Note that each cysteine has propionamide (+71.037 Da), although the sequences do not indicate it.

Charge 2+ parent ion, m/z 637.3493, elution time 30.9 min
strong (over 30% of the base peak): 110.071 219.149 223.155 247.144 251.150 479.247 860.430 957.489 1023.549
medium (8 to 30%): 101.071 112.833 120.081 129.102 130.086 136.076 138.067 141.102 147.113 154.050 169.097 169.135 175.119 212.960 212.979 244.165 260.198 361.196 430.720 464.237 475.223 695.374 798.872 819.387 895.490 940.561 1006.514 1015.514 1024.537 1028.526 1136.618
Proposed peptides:
#1 HIQSIYNASLK - 0.99
PTMs: none | Chemical formula: C57H92N16O17 | Calculated monoisotopic mass: 1272.6826 Da | Precursor mass error: +1.1 ppm | Share of listed intensity explained: 47% | Backbone bonds with an ion: 7 of 10 | Source protein: Glucose-6-phosphatase catalytic subunit 1 (G6PC1, Q29RU6) | Protein's organism: Bos taurus | Residues the ladder does not order: S4-I5, Y6-A8
Marked peaks:
a2: 223.155
b2: 251.150
imm(H): 110.071
y9: 1023.549
y9-NH3: 1006.514
y1-H2O: 129.102
y1: 147.113
y8: 895.490
b3-H2O: 361.196
y1-NH3: 130.086
y6: 695.374
b8++: 464.237
y10: 1136.618
y2: 260.198
imm(Y): 136.076
imm(Q): 101.071

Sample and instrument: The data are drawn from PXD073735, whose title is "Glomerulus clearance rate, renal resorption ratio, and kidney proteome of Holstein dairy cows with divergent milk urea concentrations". Taxon: Bos taurus. Sample details: strain: German Holstein; material: kidney cortex and medulla; medium: total mixed ration, 15% crude protein. enzyme=trypsin. Spectra were acquired on Q Exactive HF.